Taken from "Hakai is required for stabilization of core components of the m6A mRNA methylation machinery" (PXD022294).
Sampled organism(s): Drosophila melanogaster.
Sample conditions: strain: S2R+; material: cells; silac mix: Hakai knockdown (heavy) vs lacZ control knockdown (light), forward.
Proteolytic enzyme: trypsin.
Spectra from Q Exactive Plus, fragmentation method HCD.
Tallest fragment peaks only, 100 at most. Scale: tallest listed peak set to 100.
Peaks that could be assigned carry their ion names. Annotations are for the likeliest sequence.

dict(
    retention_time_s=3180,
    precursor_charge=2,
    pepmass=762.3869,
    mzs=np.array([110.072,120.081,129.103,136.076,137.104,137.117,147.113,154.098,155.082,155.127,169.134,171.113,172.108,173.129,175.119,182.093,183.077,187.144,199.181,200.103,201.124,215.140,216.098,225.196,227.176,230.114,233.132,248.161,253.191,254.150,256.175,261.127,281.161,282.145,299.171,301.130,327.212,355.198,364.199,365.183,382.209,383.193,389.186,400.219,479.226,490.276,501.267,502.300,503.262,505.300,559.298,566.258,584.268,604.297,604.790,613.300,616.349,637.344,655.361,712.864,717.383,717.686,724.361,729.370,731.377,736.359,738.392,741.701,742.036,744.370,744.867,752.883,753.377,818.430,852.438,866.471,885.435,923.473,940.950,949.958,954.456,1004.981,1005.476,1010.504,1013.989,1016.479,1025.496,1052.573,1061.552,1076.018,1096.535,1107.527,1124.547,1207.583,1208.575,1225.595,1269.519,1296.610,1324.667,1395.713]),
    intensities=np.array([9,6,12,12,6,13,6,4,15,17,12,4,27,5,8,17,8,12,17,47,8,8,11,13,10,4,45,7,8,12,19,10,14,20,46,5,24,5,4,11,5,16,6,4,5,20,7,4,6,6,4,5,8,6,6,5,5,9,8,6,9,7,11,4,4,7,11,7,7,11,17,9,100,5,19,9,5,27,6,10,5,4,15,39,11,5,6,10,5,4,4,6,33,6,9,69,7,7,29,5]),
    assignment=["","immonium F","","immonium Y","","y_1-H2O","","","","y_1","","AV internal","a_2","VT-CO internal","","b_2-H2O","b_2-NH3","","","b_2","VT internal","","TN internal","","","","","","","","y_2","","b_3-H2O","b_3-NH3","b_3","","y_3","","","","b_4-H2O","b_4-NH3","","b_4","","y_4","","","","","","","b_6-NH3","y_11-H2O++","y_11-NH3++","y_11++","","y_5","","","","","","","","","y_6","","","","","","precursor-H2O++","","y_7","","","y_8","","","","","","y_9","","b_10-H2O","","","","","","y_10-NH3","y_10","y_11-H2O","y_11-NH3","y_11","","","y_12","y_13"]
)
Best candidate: QAVTNSANTFYATK[+8.0142]
Estimated probability: 0.99
Modifications: a heavy SILAC label on K14; Chemical formula: C60[13C]6H102N16[15N]2O23; Theoretical neutral mass: 1522.7507 Da; Bonds covered: 13 of 13; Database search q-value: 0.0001; Source protein: Heat shock 70 kDa protein cognate 5 (Hsc70-5, P29845); Location: 107-120; Taxon: Drosophila melanogaster; Residues whose order the peaks leave open: none